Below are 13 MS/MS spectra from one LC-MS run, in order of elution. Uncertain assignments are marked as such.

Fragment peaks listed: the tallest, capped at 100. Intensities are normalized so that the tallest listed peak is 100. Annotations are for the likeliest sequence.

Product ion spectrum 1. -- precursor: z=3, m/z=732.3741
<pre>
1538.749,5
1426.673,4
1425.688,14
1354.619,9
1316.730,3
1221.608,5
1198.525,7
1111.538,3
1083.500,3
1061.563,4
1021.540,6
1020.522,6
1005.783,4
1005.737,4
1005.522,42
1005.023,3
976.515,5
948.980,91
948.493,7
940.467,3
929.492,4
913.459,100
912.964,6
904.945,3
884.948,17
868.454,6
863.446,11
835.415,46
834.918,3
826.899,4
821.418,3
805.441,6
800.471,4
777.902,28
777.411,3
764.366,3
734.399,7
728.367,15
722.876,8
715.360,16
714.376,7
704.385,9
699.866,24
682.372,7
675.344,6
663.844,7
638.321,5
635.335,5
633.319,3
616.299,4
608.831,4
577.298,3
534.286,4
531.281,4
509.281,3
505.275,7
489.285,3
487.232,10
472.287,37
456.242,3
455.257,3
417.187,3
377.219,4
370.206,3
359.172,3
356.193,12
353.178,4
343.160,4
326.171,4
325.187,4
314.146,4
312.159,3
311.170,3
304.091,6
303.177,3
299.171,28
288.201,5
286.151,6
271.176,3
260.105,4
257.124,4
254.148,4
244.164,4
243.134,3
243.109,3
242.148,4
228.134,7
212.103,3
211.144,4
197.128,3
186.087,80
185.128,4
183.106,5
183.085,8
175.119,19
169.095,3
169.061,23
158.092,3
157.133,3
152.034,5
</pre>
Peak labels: y1 = 175.12 | y4 = 472.29 | y8 = 868.45 | y13++ = 663.84 | y14++ = 728.37 | y15++ = 777.90 | y16++ = 835.42 | y17++ = 884.95 | y18++ = 913.46 | y19++ = 948.98 | y20++ = 1005.52 | b2 = 186.09 | b3 = 299.17 | b4 = 370.21 | y4-NH3 = 455.26 | y4-NH3++ = 228.13 | y16-NH3++ = 826.90 | y18-NH3++ = 904.95 | y19-NH3++ = 940.47 | b2-NH3 = 169.06 | b4-NH3 = 353.18 | a2 = 158.09 | a3 = 271.18 | internal IA-CO = 157.13 | internal IA = 185.13 | internal NP = 212.10 | internal QI = 242.15 | internal QN = 243.11 | internal AGVD = 343.16
Call: GQIAGVDVQ(+0.98)STGGRPGQNPTVR
How sure: 0.90
Runners-up: GQIAGVDVQSTGGRPGQN(+0.98)PTVR (prob. 0.10)
The doubt is over which residue is modified.
PTMs: deamidation on Q9

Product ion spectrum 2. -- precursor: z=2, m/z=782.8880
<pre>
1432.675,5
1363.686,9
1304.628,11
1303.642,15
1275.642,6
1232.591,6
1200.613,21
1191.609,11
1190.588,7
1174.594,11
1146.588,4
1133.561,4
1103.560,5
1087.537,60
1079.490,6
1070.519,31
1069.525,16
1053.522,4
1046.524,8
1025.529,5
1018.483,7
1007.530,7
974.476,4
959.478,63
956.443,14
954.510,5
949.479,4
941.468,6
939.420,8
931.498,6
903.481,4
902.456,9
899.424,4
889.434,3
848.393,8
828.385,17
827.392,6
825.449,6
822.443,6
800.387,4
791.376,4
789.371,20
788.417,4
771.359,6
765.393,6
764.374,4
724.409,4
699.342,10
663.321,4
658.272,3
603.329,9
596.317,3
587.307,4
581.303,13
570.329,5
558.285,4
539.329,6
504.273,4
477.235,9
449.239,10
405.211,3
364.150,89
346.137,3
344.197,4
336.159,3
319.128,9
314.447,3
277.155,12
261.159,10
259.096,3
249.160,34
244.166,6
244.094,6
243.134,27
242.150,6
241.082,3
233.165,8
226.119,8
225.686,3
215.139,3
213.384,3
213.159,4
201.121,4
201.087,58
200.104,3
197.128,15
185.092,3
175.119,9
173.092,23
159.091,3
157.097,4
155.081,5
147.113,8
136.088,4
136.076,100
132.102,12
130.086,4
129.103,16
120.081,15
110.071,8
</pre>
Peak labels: y1 = 132.10 | y6 = 789.37 | y7 = 902.46 | y8 = 959.48 | y9 = 1087.54 | y10 = 1200.61 | y11 = 1363.69 | b2 = 201.09 | b3 = 364.15 | b4 = 477.24 | b8 = 931.50 | b9 = 1046.52 | b10 = 1174.59 | b12 = 1432.68 | y2-H2O = 243.13 | y6-H2O = 771.36 | y8-H2O = 941.47 | y9-H2O = 1069.53 | y9-NH3 = 1070.52 | b3-H2O = 346.14 | a2 = 173.09 | a3 = 336.16 | a4 = 449.24 | a10 = 1146.59 | internal IQ = 242.15 | internal DQ = 244.09 | internal YI-CO = 249.16 | internal YI = 277.16 | internal YIQ = 405.21 | imm Y = 136.08
Call: AEYIQGLRDQEEI via the M+1 peak
How sure: 0.99
Runners-up: none
PTMs: none

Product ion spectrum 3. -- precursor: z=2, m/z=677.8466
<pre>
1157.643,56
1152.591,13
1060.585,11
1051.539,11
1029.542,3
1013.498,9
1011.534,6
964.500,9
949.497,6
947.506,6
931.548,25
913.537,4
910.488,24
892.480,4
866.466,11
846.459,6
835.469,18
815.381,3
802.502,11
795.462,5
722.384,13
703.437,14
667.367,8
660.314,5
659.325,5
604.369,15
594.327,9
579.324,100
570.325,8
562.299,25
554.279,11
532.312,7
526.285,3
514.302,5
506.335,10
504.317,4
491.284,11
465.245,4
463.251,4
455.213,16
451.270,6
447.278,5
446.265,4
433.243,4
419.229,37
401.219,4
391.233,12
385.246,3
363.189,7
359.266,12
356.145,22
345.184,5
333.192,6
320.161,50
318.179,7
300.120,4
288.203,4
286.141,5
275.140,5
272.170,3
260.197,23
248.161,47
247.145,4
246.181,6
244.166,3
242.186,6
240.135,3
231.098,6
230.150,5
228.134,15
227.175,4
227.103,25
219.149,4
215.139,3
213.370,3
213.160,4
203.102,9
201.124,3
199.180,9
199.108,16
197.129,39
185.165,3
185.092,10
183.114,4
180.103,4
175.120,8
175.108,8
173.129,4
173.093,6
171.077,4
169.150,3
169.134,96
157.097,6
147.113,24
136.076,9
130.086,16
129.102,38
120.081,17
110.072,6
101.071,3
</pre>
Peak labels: y1 = 175.12 | y2 = 288.20 | y3 = 451.27 | y4 = 594.33 | y5 = 722.38 | y6 = 835.47 | y7 = 964.50 | y8 = 1051.54 | y9 = 1152.59 | b2 = 203.10 | b2-H2O = 185.09 | b3-H2O = 286.14 | a2 = 175.11 | imm Q = 101.07 | imm Y = 136.08
Call: TTTSELQE(+14.02)YLR
How sure: 0.40
Runners-up: none of these (prob. 0.60)

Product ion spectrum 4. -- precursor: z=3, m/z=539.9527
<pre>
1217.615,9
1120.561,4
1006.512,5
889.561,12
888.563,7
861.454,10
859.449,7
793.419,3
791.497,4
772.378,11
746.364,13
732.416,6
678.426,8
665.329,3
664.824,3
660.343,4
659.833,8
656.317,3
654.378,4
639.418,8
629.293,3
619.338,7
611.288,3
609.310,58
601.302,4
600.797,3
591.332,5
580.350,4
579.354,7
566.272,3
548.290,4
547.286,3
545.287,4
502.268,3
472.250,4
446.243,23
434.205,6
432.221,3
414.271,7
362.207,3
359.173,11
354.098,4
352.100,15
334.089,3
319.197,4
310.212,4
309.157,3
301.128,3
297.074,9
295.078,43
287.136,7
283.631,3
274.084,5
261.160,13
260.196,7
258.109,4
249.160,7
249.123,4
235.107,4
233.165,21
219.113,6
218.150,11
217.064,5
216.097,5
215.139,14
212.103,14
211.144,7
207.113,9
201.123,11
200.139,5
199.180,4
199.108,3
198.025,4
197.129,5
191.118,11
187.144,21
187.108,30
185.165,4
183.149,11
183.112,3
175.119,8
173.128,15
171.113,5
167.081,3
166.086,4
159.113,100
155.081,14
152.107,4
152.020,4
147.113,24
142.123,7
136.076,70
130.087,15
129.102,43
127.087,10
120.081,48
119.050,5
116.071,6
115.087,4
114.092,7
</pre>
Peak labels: y1 = 147.11 | y2 = 218.15 | y4 = 446.24 | y5 = 609.31 | y6 = 746.36 | y7 = 859.45 | y8 = 1006.51 | y9 = 1120.56 | y10 = 1217.62 | y11++ = 659.83 | b2 = 187.11 | y1-H2O = 129.10 | y1-NH3 = 130.09 | y2-H2O = 200.14 | y2-NH3 = 201.12 | y10-NH3++ = 600.80 | a2 = 159.11 | internal TP-CO = 171.11 | internal LT-CO = 187.14 | internal LT-H2O = 197.13 | internal TP = 199.11 | internal PN = 212.10 | internal LT = 215.14 | internal FL-CO = 233.17 | internal FL = 261.16 | internal HY = 301.13 | internal PNF = 359.17 | internal PNFLHY = 772.38 | imm F = 120.08 | imm Y = 136.08 | y10-NH3++ M+1 = 601.30
Call: SVLTPNFLHYPMAK
How sure: 0.99
Runners-up: none
PTMs: none

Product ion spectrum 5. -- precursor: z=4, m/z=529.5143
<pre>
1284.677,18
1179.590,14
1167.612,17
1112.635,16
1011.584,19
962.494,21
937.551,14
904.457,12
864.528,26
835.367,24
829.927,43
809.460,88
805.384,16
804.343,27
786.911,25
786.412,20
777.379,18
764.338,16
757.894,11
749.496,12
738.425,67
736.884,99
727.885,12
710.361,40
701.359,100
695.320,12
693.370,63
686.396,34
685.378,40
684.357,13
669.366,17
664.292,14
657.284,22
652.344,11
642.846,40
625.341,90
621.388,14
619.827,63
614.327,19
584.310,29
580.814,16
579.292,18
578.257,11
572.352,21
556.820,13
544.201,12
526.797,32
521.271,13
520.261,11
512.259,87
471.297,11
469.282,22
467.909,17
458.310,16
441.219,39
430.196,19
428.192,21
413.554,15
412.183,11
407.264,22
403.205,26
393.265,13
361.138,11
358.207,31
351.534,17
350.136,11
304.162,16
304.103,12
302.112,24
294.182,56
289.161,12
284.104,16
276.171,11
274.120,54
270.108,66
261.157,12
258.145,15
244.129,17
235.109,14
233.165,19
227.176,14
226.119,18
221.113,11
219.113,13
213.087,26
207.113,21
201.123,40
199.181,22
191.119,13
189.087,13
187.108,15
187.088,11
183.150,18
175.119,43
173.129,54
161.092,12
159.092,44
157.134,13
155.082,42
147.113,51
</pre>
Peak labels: y1 = 175.12 | y2 = 304.16 | y3 = 441.22 | y3++ = 221.11 | y4 = 512.26 | y5 = 625.34 | y6 = 738.43 | y7 = 809.46 | y8 = 937.55 | y8++ = 469.28 | y9++ = 526.80 | y9+++ = 351.53 | y10 = 1167.61 | y10++ = 584.31 | y11++ = 619.83 | y11+++ = 413.55 | y12++ = 701.36 | y12+++ = 467.91 | y13++ = 757.89 | y14++ = 786.41 | y15++ = 829.93 | b2 = 155.08 | b3 = 270.11 | b7-H2O = 695.32 | internal SGI = 258.15 | internal YAD = 350.14 | internal ADDK = 430.20 | imm W = 159.09 | y14++ M+1 = 786.91
Call: GPDWSGIYADDKAILAHER via the M+1 peak
How sure: 0.99
Runners-up: none
PTMs: none

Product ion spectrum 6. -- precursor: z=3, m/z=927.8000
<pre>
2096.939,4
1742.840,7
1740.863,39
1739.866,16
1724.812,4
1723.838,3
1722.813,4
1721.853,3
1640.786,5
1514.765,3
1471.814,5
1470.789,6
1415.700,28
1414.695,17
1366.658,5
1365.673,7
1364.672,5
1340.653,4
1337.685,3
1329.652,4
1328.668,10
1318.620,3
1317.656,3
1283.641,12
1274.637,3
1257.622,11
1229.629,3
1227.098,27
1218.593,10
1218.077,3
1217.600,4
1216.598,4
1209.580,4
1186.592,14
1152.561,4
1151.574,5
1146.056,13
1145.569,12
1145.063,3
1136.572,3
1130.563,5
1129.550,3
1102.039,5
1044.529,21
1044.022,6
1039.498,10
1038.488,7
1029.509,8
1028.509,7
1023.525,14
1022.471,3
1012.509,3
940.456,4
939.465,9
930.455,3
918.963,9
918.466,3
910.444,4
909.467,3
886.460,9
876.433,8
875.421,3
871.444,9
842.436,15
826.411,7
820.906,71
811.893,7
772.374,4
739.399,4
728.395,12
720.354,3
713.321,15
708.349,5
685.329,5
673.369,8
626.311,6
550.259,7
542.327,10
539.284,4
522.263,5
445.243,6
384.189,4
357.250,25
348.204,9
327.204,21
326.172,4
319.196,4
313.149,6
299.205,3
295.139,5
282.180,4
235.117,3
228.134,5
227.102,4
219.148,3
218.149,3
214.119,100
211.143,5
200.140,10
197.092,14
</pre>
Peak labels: y3 = 357.25 | y5 = 542.33 | y7 = 728.40 | y9 = 1029.51 | y10 = 1130.56 | y11 = 1217.60 | y12 = 1318.62 | y13 = 1415.70 | y13++ = 708.35 | y14 = 1514.77 | y16 = 1740.86 | y17++ = 939.47 | y19++ = 1044.53 | y20++ = 1102.04 | y21++ = 1145.57 | y22++ = 1227.10 | y23++ = 1283.64 | y24++ = 1340.65 | b2 = 214.12 | b3 = 327.20 | b10 = 1136.57 | b12 = 1364.67 | y8-NH3 = 826.41 | y16-H2O = 1722.81 | y16-NH3 = 1723.84 | y17-H2O++ = 930.46 | y22-H2O++ = 1218.08 | y22-NH3++ = 1218.59 | y23-H2O++ = 1274.64 | b2-NH3 = 197.09 | a3 = 299.21 | internal NI-CO = 200.14 | internal PE = 227.10 | internal NI = 228.13 | internal DPL = 326.17 | internal PLH = 348.20 | internal PLHPEV = 673.37 | b12 M+1 = 1365.67
Call: VNIYSDPLHPEVPTSTWN(+0.98)GEGQPIK via the M+2 peak
How sure: 0.65
Runners-up: VNIYSDPLHPEVPTSTWNGEGQPIK via the M+3 peak (prob. 0.25)
Deamidation and a 13C precursor both add about 1 Da.

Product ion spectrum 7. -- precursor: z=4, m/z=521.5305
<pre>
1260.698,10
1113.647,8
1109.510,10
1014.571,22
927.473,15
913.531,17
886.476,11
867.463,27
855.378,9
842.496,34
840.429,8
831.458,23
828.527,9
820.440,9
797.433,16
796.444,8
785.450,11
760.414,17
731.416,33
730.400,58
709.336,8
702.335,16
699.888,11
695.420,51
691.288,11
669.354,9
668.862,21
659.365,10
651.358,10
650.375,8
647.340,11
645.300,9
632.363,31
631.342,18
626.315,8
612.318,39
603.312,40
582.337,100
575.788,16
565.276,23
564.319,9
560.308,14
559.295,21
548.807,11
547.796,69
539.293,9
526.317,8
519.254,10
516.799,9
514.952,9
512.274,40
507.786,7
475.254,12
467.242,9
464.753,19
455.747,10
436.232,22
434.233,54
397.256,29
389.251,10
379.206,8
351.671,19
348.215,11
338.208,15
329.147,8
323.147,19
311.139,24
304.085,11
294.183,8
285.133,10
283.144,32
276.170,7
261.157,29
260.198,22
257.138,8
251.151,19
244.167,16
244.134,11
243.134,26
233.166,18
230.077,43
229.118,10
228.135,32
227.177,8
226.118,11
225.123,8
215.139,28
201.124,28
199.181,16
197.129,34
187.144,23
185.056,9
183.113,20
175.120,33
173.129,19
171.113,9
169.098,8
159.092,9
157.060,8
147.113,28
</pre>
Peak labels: y1 = 147.11 | y2 = 260.20 | y3 = 397.26 | y5 = 582.34 | y6 = 695.42 | y6++ = 348.22 | y7 = 842.50 | y8 = 913.53 | y9 = 1014.57 | y9++ = 507.79 | y10 = 1113.65 | y11 = 1260.70 | y14++ = 820.44 | b2 = 228.14 | y10-NH3++ = 548.81 | b10-H2O++ = 575.79 | internal GQH = 323.15 | internal NN(+0.98)V = 329.15 | internal LGQH = 436.23
Call: LNN(+0.98)VNQHFVTAFLGQHLK via the M+2 peak
How sure: 0.40
Runners-up: LN(+0.98)NVNQHFVTAFLGQHLK via the M+2 peak (prob. 0.40); none of these (prob. 0.20)

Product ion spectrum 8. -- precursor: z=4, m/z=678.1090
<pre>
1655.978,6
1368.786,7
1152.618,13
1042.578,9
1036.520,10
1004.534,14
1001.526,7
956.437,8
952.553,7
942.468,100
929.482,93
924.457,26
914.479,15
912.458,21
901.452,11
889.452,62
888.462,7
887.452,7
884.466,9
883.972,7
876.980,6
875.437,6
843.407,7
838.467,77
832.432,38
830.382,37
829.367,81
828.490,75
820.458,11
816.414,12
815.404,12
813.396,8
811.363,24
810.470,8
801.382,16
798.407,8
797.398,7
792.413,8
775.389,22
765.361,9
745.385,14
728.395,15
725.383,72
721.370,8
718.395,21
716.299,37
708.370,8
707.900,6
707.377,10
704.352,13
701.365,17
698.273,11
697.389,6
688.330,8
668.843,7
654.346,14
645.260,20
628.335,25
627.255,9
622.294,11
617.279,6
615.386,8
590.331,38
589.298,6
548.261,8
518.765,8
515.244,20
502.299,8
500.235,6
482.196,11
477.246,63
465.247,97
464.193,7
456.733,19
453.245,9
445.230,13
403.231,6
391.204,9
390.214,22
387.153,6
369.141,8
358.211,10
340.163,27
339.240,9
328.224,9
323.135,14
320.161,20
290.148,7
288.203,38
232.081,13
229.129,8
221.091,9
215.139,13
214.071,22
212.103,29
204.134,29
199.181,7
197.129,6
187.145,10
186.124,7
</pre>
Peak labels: y2 = 204.13 | y3 = 390.21 | y4 = 477.25 | y5 = 590.33 | y6 = 718.40 | y7 = 832.43 | y8 = 929.48 | y8++ = 465.25 | y9 = 1042.58 | y16++ = 883.97 | b4 = 482.20 | b5 = 645.26 | b5++ = 323.14 | b6 = 716.30 | b8 = 942.47 | b14++ = 798.41 | y2-H2O = 186.12 | y6-NH3 = 701.37 | y7-NH3 = 815.40 | y8-NH3 = 912.46 | y8-NH3++ = 456.73 | b4-H2O = 464.19 | b5-H2O = 627.26 | b8-H2O = 924.46 | a8 = 914.48 | internal PN = 212.10 | internal PLK = 339.24 | internal PNQ = 340.16 | internal EGEA = 387.15 | internal LPNQ = 453.25 | internal PLKEGE = 654.35 | y7-NH3 M+1 = 816.41 | y16++ M+1 = 884.47
Call: ENTHYALIPLKEGEALPNQISWGK via the M+1 peak
How sure: 0.99
Runners-up: none
PTMs: none

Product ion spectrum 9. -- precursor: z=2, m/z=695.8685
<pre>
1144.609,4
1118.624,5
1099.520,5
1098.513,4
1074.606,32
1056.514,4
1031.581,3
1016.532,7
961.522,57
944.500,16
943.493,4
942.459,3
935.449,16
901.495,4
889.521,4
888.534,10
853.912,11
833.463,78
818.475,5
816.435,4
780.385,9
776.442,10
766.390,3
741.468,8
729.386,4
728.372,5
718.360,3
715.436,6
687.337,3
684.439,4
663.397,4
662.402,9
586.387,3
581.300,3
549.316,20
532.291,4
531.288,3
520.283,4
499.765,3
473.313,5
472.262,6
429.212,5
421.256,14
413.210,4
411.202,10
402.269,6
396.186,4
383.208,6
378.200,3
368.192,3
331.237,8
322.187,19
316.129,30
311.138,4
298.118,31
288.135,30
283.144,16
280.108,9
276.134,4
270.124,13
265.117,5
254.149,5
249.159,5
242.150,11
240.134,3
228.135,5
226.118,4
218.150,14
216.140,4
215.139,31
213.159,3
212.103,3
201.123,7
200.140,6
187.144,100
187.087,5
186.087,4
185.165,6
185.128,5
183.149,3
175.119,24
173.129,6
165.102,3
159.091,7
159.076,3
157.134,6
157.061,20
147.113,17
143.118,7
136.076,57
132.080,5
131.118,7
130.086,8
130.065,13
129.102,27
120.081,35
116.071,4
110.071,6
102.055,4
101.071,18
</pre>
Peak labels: y1 = 175.12 | y2 = 322.19 | y3 = 421.26 | y4 = 549.32 | y5 = 662.40 | y6 = 776.44 | y7 = 833.46 | y8 = 961.52 | y9 = 1074.61 | b2 = 316.13 | b3 = 429.21 | y4-NH3 = 532.29 | y7-NH3 = 816.44 | y8-NH3 = 944.50 | b2-H2O = 298.12 | b3-H2O = 411.20 | a1 = 102.06 | a2 = 288.14 | imm Q = 101.07 | imm F = 120.08 | imm W = 159.09
Call: EWLQGNIQVFR via the M+1 peak
How sure: 0.99
Runners-up: none
PTMs: none

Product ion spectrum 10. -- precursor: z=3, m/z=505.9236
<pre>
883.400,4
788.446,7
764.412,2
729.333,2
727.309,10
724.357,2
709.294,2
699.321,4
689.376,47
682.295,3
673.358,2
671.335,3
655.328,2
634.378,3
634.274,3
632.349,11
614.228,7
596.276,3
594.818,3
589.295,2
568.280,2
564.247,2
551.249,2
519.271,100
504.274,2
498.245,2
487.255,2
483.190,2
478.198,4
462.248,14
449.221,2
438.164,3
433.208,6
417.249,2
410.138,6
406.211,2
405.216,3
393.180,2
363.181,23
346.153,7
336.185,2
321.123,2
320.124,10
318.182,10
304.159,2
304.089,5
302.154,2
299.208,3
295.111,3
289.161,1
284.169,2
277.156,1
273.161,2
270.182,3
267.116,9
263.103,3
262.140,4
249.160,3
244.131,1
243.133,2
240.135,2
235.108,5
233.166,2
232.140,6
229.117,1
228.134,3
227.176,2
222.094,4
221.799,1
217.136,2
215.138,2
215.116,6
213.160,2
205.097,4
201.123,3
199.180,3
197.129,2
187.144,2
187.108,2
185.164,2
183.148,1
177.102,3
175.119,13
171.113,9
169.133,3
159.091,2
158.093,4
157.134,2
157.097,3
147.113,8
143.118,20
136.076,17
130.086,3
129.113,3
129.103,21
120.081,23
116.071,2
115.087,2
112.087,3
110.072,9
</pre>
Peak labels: y1 = 175.12 | y2 = 232.14 | y3 = 363.18 | y4 = 462.25 | y5 = 519.27 | y6 = 632.35 | y7 = 689.38 | y8 = 788.45 | b2 = 295.11 | b3 = 410.14 | b5 = 614.23 | b6 = 727.31 | b8 = 883.40 | y1-NH3 = 158.09 | y2-NH3 = 215.12 | y3-NH3 = 346.15 | b6-H2O = 709.29 | a2 = 267.12 | a6 = 699.32 | internal VG-CO = 129.10 | internal GL-CO = 143.12 | internal VG = 157.10 | internal GL = 171.11 | internal FG-CO = 177.10 | internal LV-CO = 185.16 | internal FG = 205.10 | internal LV = 213.16 | internal GLG = 228.13 | internal DF-CO = 235.11 | internal DF = 263.10 | internal GLV = 270.18 | internal FGL = 318.18 | internal DFG = 320.12 | internal FGLV = 417.25 | internal DFGL = 433.21 | internal YDFG = 483.19 | imm R-NH3 = 112.09 | imm F = 120.08 | imm R = 129.11 | imm Y = 136.08
Call: MYDFGLVGLGVMGR via the M+1 peak
How sure: 0.99
Runners-up: none
PTMs: none

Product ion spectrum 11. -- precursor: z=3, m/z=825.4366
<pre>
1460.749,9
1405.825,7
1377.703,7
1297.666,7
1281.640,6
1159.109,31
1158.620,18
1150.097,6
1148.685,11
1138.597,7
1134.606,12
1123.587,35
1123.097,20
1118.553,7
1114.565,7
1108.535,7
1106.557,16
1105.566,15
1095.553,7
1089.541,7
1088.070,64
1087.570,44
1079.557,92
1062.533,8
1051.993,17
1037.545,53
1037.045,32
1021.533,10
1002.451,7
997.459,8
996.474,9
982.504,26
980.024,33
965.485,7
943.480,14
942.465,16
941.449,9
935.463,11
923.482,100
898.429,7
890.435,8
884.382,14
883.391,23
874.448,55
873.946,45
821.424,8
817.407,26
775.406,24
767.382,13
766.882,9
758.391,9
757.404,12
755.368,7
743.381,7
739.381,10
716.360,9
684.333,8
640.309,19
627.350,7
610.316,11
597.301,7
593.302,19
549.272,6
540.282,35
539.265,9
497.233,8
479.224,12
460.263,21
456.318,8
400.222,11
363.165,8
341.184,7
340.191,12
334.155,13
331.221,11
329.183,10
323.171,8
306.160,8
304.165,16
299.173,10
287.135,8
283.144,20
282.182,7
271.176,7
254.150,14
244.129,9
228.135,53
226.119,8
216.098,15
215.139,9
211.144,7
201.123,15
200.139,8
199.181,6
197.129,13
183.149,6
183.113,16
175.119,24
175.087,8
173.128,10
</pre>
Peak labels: y1 = 175.12 | y2 = 331.22 | y3 = 460.26 | y6 = 775.41 | y7 = 890.44 | y9 = 1118.55 | y12++ = 716.36 | y13++ = 766.88 | y14++ = 817.41 | y15++ = 873.95 | y16++ = 923.48 | y17++ = 980.02 | y18++ = 1037.05 | y19++ = 1087.57 | y20++ = 1123.10 | y21++ = 1158.62 | b3 = 228.14 | b4 = 299.17 | b5 = 400.22 | b7 = 627.35 | y6-H2O = 757.40 | y8-NH3 = 1002.45 | y20-NH3++ = 1114.57 | y21-NH3++ = 1150.10 | b6-NH3 = 497.23 | b7-NH3 = 610.32 | a3 = 200.14 | a4 = 271.18 | internal AAT-H2O = 226.12 | internal AAT = 244.13 | internal ATN = 287.14 | internal TNI = 329.18 | y13++ M+1 = 767.38 | y15++ M+1 = 874.45 | y18++ M+1 = 1037.55 | y19++ M+1 = 1088.07
Call: GVAATNIVLTTLAEVEDISDERR via the M+2 peak
How sure: 0.98
Runners-up: none
PTMs: none

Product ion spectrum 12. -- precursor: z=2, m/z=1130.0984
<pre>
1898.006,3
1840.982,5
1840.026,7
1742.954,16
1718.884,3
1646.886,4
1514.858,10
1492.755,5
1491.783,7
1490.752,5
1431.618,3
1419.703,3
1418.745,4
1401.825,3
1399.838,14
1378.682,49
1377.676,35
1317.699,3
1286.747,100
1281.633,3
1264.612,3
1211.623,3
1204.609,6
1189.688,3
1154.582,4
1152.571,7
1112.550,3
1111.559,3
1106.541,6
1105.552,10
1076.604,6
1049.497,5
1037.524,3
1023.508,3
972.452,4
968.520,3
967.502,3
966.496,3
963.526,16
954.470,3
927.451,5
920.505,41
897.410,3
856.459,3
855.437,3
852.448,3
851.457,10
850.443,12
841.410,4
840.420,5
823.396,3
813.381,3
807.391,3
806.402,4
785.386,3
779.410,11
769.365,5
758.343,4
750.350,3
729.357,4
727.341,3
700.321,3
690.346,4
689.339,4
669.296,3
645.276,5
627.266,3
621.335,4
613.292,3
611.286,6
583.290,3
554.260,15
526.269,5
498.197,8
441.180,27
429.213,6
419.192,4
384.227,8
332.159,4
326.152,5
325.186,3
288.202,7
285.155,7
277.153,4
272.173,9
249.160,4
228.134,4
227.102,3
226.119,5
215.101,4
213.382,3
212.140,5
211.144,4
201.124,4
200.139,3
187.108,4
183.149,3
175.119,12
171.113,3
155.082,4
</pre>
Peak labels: y1 = 175.12 | y2 = 288.20 | y5 = 621.34 | y7 = 779.41 | y8 = 850.44 | y9 = 963.53 | y10 = 1076.60 | y11 = 1189.69 | y12 = 1286.75 | y13 = 1399.84 | y14 = 1514.86 | y16 = 1742.95 | y17 = 1840.03 | y17++ = 920.51 | b2 = 215.10 | b4 = 419.19 | b6 = 613.29 | b9 = 972.45 | a2 = 187.11 | internal PPM = 326.15 | internal PPMD = 441.18 | internal PPMDI = 554.26
Call: DVFGPPMDIPIILAGTFGELR via the M+1 peak
How sure: 0.99
Runners-up: none
PTMs: none

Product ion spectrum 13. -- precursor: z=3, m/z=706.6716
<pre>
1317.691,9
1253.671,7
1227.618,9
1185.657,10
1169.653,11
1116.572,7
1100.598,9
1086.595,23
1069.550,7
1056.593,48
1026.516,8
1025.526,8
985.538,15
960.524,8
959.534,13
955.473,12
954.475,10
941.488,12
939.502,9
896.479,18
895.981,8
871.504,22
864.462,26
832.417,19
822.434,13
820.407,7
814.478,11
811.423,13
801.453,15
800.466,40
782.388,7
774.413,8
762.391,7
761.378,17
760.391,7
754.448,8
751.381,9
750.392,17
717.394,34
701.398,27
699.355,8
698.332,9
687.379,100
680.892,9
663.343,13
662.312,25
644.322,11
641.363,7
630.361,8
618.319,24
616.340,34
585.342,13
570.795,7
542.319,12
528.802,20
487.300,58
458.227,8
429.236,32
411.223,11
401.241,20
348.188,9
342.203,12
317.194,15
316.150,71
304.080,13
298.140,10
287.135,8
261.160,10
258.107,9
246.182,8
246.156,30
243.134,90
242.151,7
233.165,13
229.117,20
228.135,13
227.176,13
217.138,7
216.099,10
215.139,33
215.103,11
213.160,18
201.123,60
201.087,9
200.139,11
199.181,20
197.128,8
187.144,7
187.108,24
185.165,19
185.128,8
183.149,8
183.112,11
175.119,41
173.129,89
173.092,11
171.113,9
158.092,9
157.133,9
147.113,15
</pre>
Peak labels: y1 = 147.11 | y3 = 348.19 | y6 = 663.34 | y7 = 750.39 | y9 = 954.48 | y10 = 1025.53 | b2 = 215.10 | b3 = 316.15 | b5 = 458.23 | b7 = 662.31 | b3-H2O = 298.14 | a2 = 187.11 | y9 M+1 = 955.47
Call: DVTAAGFLNDSAGFSAMINSK via the M+2 peak
How sure: 0.65
Runners-up: DVTAAGFLN(+0.98)DSAGFSAMINSK via the M+1 peak (prob. 0.20)
Deamidation and a 13C precursor both add about 1 Da.

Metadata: Sample from Maribacter sp. MAR_2009_72. Digestion enzyme: trypsin. Mass spectrometer: Q Exactive HF. Fragmentation method: HCD.